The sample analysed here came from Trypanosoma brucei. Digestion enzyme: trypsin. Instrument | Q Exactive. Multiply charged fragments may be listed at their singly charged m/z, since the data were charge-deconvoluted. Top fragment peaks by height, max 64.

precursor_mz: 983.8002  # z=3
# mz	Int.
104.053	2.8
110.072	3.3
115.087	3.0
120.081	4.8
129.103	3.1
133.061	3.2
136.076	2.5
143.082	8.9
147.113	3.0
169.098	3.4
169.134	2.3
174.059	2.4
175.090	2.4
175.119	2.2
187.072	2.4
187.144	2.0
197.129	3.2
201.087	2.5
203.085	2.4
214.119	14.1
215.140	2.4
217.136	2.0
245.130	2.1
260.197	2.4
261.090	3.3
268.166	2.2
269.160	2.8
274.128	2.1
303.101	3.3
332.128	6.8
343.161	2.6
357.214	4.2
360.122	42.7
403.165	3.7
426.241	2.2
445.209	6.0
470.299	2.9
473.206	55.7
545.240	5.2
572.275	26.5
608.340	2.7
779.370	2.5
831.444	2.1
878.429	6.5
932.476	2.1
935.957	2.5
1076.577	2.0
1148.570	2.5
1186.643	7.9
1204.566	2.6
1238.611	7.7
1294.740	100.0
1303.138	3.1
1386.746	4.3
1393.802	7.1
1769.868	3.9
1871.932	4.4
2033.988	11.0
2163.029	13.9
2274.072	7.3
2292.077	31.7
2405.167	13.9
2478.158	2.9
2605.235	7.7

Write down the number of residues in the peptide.
The peptide is 26 residues long.

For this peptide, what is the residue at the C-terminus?
Lysine, symbol K.

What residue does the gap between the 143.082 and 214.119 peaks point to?
Difference 71.037, in line with alanine (A) (residue mass 71.037).

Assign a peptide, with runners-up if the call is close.
AAAMEAIEEYTSMTLEERDSISNFIK
Chance of being right: 99%

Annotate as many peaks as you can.
104.053 (Imm-M) | 115.087 (a2) | 120.081 (Imm-F) | 129.103 (y1-H2O) | 136.076 (Imm-Y) | 143.082 (b2) | 147.113 (y1) | 214.119 (b3) | 260.197 (y2) | 332.128 (internal AME) | 403.165 (internal AAME) | 445.209 (internal MEAI) | 545.240 (b6) | 608.340 (y5) | 935.957 (y16^2) | 1238.611 (y21^2) | 1769.868 (y15) | 2033.988 (y17) | 2163.029 (y18) | 2274.072 (y19-H2O) | 2292.077 (y19) | 2405.167 (y20) | 2605.235 (y22)